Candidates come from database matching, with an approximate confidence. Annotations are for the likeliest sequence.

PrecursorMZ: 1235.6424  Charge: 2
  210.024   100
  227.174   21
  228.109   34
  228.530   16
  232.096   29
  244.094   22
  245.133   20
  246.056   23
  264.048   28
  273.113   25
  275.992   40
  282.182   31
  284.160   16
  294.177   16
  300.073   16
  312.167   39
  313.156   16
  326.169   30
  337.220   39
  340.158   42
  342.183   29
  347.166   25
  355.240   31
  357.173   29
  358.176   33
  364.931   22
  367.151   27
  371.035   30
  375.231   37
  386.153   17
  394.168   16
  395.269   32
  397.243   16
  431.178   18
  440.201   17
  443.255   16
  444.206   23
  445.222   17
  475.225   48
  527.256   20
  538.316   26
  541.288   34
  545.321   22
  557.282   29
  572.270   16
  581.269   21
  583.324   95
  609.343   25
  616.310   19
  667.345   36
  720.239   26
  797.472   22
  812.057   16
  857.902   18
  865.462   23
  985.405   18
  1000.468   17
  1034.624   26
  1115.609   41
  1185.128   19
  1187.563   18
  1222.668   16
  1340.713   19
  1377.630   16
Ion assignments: 375.231 is y3, 545.321 is y5, 444.206 is b5, 572.270 is b6, 667.345 is b7-H2O
Putative peptide: GSALDQLLDSIELPEGWTGLLDK - toss-up

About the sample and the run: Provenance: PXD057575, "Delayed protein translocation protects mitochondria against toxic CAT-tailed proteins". Biological source: Saccharomyces cerevisiae. GFP-Trap magnetic bead immunoprecipitation of NS-mtGFP from yeast lysates, two-step on-bead trypsin digest, C18 stage tips; nano-LC (Acclaim PepMap C18, 50 cm, 360 min gradient) on Impact II Q-TOF, data-dependent MS/MS. The protein sample was treated with trypsin for digestion. The instrument in this experiment was impact II. Fragments with a clear isotope pattern were recalculated as singly charged ions.